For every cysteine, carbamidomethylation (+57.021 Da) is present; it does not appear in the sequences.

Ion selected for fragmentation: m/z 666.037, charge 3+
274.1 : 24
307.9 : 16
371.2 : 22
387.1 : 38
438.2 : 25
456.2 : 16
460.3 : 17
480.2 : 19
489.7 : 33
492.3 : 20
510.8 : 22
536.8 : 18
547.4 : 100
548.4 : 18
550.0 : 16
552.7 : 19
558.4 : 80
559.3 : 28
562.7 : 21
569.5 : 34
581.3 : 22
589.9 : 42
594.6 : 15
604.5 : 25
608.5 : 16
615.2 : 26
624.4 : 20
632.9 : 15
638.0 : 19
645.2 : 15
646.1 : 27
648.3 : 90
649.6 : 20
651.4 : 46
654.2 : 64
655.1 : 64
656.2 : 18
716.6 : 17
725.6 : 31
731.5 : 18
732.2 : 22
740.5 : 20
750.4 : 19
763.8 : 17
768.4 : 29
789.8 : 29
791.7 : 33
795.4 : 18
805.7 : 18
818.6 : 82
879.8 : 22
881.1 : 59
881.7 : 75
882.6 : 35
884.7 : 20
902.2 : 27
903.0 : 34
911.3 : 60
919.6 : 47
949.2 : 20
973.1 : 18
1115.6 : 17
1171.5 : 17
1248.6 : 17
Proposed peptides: {"IKYFDTIPVTSAICVLR": "almost certain, 99%"}
Mods: only the fixed ones
Matched intensity: 40%
Bond coverage: 8 of 16
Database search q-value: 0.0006
Observed mass: 1995.089 Da
Order not fixed by the main ion series: I1-T6, A12-I13, V15-R17
Peak labels:
387.1  y3
547.4  y4
731.5  y6
818.6  y7
919.6  y8
460.3  y8^2
1115.6  y10
558.4  y10^2
615.2  y11^2
768.4  b6
881.7  b7
489.7  b8^2
589.9  b10^2
725.6  b13^2
805.7  b14^2
750.4  b6-H2O
624.4  b11-H2O^2
716.6  b13-H2O^2
740.5  a6
548.4  y4+i
882.6  b7+i

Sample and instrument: The sample was obtained from Oryza sativa. The sample: material: undifferentiated cultured cells; extract: tryptic digest. Proteins were subjected to digestion with trypsin. MS/MS acquired on LTQ Orbitrap. Fragment masses are of low resolution, good to about 0.5 m/z.